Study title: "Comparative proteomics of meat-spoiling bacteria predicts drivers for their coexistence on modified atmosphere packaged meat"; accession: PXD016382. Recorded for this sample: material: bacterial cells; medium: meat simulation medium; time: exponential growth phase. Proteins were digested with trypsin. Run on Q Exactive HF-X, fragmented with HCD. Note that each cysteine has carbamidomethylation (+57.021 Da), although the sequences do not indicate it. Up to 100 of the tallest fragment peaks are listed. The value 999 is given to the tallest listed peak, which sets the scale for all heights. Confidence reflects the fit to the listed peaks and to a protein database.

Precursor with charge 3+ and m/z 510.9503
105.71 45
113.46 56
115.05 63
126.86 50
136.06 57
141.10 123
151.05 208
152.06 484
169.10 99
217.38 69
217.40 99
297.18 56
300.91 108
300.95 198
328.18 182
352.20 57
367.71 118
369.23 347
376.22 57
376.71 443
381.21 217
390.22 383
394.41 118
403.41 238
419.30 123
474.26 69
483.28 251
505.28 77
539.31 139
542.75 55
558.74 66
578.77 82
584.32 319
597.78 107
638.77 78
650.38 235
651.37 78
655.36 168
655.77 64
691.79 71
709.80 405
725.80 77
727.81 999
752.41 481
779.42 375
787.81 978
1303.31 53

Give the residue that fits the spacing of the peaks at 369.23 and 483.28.
The residue matching the gap of 114.05 is asparagine (N), residue mass 114.04.

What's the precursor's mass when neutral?
The value is 1529.829 Da, the product of (m/z − 1.00728) and 3.

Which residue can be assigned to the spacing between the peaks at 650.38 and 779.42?
Gap: 129.04 | Match: glutamate (E) | Residue mass: 129.04

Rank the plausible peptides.
GGGRPPKEPATNPPR [99%]

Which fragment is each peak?
ion	m/z
b2	115.05
internal PA-28	141.10
internal PA	169.10
b4	328.18
y3-17	352.20
y7-18^2	367.71
y3	369.23
y7^2	376.71
b8-18^2	381.21
b8^2	390.22
b10^2	474.26
y4	483.28
y9^2	505.28
y5	584.32
b7	650.38
y6	655.36
y7	752.41
b8	779.42

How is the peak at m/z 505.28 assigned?
The peak at m/z 505.28 comes from y9^2, that is, the last 9 residues (KEPATNPPR), charge 2+.

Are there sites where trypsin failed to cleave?
Total missed: 1 (after K7).